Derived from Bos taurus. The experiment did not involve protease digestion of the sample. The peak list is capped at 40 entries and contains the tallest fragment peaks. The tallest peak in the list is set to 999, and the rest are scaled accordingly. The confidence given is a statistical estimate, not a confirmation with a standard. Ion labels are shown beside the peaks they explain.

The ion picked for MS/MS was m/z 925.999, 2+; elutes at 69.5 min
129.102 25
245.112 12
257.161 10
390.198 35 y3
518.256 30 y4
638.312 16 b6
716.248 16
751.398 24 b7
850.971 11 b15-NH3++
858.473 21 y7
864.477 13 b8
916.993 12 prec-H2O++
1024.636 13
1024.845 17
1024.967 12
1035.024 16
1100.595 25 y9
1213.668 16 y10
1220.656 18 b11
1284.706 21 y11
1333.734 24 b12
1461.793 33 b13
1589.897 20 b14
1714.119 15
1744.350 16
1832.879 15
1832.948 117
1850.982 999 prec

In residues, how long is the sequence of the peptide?
Its length is 16 residues.

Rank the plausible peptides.
[-17.0265]-QPETKAIIENLIQKQD (confidence 0.99)